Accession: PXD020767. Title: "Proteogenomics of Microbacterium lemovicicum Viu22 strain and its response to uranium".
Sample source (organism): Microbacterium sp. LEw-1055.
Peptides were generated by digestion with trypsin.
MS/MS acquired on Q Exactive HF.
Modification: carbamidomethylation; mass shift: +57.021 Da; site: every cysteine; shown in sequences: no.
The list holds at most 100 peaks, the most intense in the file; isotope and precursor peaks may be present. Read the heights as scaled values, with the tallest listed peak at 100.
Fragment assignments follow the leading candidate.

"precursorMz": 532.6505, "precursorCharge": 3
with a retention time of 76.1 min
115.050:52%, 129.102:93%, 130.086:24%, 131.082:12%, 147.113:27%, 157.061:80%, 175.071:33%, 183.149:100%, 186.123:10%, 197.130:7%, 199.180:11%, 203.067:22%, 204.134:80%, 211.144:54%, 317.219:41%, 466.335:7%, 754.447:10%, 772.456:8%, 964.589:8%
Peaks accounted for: {"129.102": "y1-H2O+", "204.134": "y2+", "317.219": "y3+", "175.071": "a2+", "147.113": "y1+", "130.086": "y1-NH3+", "203.067": "b2+", "186.123": "y2-H2O+", "754.447": "y7-H2O+", "772.456": "y7+"}
Candidate sequences:
1. SDPLLGLKENVIIGK | 0.90
PTMs: none
Chemical formula: C72H126N18O22
Theoretical neutral mass: 1594.9294 Da
Precursor mass error: +0.2 ppm
Explained intensity: 51%
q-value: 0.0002
Order not fixed by the main ion series: S1-D2, P3-K8, E9-I12